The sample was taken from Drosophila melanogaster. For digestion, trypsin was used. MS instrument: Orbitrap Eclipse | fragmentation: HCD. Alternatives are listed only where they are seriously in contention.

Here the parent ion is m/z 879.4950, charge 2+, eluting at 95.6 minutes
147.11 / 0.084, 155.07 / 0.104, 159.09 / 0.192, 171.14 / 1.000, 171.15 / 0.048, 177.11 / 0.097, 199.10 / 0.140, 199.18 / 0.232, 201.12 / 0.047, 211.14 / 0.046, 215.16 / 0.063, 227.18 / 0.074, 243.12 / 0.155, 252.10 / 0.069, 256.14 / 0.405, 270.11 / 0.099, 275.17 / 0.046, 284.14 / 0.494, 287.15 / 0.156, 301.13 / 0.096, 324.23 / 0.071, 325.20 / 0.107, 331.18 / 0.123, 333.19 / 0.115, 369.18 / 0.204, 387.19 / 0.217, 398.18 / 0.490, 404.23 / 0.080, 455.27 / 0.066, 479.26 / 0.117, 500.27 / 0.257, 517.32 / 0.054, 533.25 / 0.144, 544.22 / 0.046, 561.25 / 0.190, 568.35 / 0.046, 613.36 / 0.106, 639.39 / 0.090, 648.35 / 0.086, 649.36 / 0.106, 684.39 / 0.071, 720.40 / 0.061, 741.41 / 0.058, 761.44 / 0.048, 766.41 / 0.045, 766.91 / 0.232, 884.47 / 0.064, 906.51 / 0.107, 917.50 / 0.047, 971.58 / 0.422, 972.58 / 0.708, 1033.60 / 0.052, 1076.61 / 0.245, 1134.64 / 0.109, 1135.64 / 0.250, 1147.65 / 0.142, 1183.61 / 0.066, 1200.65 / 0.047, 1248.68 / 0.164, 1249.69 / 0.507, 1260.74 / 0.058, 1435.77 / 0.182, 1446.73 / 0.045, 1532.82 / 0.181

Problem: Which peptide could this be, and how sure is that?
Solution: IIPWNYPLLMLAWK
Estimated probability: 0.99

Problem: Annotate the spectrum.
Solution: y1 (147.11), imm W (159.09), a2 (199.18), b2 (227.18), b3 (324.23), y2 (333.19), y3 (404.23), y4 (517.32), y5 (648.35), y6 (761.44), y12^2 (766.41), b7 (884.47), y8 (971.58), y9 (1134.64), y10 (1248.68)

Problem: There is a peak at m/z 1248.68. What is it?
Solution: What appears at m/z 1248.68 is y10, namely the last 10 residues (NYPLLMLAWK), charge 1+.

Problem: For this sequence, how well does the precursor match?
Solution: Calculated m/z: 879.4942; error: +0.9 ppm.

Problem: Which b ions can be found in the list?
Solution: b2, b3 and b7.

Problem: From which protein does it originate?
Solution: Uncharacterized protein, isoform B (CT19744, A0A0B4K6I6), residues 177 to 190; the same sequence is also encoded elsewhere (other genes: 2).